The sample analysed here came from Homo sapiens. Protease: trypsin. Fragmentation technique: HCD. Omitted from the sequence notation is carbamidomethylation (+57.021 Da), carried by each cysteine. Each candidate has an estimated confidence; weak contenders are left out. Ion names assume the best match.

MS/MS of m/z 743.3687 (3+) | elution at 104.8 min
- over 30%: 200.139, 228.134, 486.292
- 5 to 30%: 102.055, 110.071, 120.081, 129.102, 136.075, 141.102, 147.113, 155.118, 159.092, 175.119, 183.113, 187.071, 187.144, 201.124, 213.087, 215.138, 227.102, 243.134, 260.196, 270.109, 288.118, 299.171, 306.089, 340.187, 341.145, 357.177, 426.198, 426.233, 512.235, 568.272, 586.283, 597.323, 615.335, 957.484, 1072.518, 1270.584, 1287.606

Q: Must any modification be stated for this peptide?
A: No, none.

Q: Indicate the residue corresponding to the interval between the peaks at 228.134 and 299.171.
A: The two peaks differ by 71.037; this matches alanine (A), residue mass 71.037.

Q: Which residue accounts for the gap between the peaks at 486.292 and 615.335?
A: The distance between the peaks is 129.043, which fits the residue mass of glutamate (E), 129.043.

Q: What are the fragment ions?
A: y1 +K at 147.113; y2 +L at 260.196; y4 +PE at 486.292; y5 +E at 615.335; y8 +DNL at 957.484; y9 +D at 1072.518; y11 +NT at 1287.606; b2 +NL at 228.134; b3 +A at 299.171; b6 +DAT at 586.283; y1-H2O at 129.102; y5-H2O at 597.323; y11-NH3 at 1270.584; b6-H2O at 568.272; a2 at 200.139; int AD at 187.071; int TI-CO at 187.144; int TI at 215.138; int EP at 227.102; int IE at 243.134; int DAT-H2O at 270.109; int DAT at 288.118; int LEP at 340.187; int EIN at 357.177; imm. E at 102.055

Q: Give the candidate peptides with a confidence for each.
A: NLADATIEINTDDNLEPELK
ID confidence: very high, 99%
Also possible: -

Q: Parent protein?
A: von Willebrand factor A domain-containing protein 8 (VWA8, A3KMH1), residues 701 to 720.

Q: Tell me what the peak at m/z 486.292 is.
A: Ion: y4. m/z: 486.292. Corresponds to the last 4 residues (PELK), charge 1+.